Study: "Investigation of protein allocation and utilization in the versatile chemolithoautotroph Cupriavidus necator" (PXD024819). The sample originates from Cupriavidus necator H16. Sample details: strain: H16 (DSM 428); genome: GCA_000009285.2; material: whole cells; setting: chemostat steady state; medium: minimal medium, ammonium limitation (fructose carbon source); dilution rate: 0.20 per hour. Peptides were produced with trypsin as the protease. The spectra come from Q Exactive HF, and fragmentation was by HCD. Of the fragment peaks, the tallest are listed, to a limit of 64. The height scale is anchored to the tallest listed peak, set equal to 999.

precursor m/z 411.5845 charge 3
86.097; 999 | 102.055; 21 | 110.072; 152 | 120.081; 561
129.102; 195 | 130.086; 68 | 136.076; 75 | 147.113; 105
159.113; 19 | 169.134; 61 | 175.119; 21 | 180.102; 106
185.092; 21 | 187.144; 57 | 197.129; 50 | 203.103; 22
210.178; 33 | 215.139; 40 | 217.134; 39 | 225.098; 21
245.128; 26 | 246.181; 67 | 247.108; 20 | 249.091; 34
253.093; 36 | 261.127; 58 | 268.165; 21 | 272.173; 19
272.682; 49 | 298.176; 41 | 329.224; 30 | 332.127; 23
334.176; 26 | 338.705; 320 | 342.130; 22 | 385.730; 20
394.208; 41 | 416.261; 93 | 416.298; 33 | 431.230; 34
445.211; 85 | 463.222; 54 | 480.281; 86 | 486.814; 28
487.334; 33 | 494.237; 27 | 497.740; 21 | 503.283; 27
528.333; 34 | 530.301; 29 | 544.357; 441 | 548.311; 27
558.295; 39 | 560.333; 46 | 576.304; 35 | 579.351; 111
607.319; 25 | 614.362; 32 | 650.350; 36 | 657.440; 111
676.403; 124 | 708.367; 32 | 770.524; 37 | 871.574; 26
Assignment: IM(ox)TTLIGALRK
Confidence: confident
Other candidates: none in contention
Modifications: oxidation on M2; Chemical formula: C54H101N15O15S; Theoretical neutral mass: 1231.7322 Da; Matched intensity: 54%; Bonds covered: 9 of 10; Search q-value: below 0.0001; Organism: Cupriavidus necator; Precursor neutral mass: 1231.732 Da
Interpreted peaks: 147.113 (y1 +K), 416.298 (y3 +LR), 487.334 (y4 +A), 544.357 (y5 +G), 272.682 (y5(2+)), 657.440 (y6 +I), 329.224 (y6(2+)), 770.524 (y7 +L), 871.574 (y8 +T), 486.814 (y9(2+) +T), 560.333 (y10(2+) +M(ox)), 261.127 (b2 +IM(ox)), 463.222 (b4 +TT), 576.304 (b5 +L), 129.102 (y1-H2O), 130.086 (y1-NH3), 528.333 (y10-CH4SO(2+)), 197.129 (b2-CH4SO), 298.176 (b3-CH4SO), 445.211 (b4-H2O), 558.295 (b5-H2O), 334.176 (a3), 548.311 (a5), 185.092 (TT-H2O internal), 187.144 (TL-CO internal), 203.103 (TT internal), 215.139 (TL internal), 249.091 (M(ox)T internal), 86.097 (imm(L/I))